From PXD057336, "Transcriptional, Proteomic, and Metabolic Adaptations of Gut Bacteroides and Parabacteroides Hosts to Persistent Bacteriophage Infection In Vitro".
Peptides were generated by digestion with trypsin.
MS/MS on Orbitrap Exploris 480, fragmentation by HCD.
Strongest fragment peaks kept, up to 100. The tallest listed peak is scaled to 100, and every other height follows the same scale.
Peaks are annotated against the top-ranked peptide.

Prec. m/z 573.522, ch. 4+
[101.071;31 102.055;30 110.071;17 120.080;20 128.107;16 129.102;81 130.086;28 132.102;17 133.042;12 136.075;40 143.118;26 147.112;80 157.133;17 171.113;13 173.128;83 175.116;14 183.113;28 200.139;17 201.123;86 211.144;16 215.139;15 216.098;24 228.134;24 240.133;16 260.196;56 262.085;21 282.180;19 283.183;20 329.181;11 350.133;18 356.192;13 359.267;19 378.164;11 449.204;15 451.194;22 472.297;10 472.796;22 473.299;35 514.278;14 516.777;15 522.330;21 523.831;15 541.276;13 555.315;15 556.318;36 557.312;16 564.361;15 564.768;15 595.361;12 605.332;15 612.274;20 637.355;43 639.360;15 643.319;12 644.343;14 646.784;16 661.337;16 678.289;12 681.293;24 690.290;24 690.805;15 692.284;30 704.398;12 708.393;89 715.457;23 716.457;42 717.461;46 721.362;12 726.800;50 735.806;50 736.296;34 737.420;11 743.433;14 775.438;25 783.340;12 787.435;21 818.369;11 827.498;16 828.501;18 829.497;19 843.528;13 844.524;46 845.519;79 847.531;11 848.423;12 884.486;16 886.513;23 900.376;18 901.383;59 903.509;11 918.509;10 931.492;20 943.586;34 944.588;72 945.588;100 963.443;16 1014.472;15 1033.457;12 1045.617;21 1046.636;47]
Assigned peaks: 101.071 immonium Q, 102.055 immonium E, 110.071 immonium H, 120.080 b2-H2O(2+), 129.102 y1-H2O, 130.086 y1-NH3, 133.042 immonium C(cam), 136.075 immonium Y, 147.112 y1, 240.133 b2-NH3, 260.196 y2, 350.133 int. ADY, 359.267 y3, 378.164 int. DYV, 449.204 int. ADYV, 514.278 b4, 522.330 y4, 612.274 b10(2+), 637.355 y5, 643.319 b5, 692.284 b11(2+), 708.393 y6, 726.800 b12-H2O(2+), 735.806 b12(2+), 783.340 b13-H2O(2+)
Best hit: KQWAEENEHAC[+57.0215]SLADYVIK
How sure: confident
Molecular formula: C100H151N27O33S; Intensity explained: 31%; Backbone bonds with an ion: 11 of 18; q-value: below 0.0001